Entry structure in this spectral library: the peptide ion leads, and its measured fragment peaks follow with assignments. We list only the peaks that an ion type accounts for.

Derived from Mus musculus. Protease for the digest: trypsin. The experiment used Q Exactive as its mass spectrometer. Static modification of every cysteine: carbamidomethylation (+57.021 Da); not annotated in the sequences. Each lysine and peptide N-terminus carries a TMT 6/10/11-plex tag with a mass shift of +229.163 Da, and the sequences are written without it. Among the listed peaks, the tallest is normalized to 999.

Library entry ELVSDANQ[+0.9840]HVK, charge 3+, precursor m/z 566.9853
102.056 88 imm E
110.072 707 imm H
186.088 34 int(AN)
209.140 64 int(HV-CO)
230.170 330 cleaved tag
237.135 48 int(HV)
267.109 56 int(Q[+0.9840]H)
306.706 520 y_3(2+)
359.215 94 b_1
371.227 59 y_4(2+)
376.276 999 y_1
428.248 54 y_5(2+)
463.766 237 y_6(2+)
472.297 154 b_2
475.345 902 y_2
560.983 126 prec-H2O(3+)
561.312 330 prec-NH3(3+)
564.792 33 y_8(2+)
571.366 234 b_3
604.296 42 b_9-NH3(2+)
612.404 353 y_3
612.807 230 b_9(2+)
658.404 69 b_4
662.343 62 b_10(2+)
670.878 35 y_10(2+)
741.446 64 y_4
773.426 645 b_5
844.463 232 b_6
855.489 37 y_5
958.507 191 b_7
1059.552 54 a_8
1087.548 351 b_8
Probability correct: 99%

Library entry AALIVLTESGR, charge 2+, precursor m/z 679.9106
158.094 189 y_1-NH3
175.119 320 y_1
230.170 999 cleaved tag
273.214 133 a_1
301.206 433 b_1
302.146 137 y_3-NH3
319.173 511 y_3
344.252 91 a_2
372.244 466 b_2
485.329 545 b_3
598.415 543 b_4
662.344 163 y_6
670.922 174 prec-H2O(2+)
671.413 162 prec-NH3(2+)
697.479 522 b_5
761.415 241 y_7
810.562 194 b_6
874.506 174 y_8
911.620 120 b_7
987.574 117 y_9
1058.622 277 y_10
Probability correct: 99%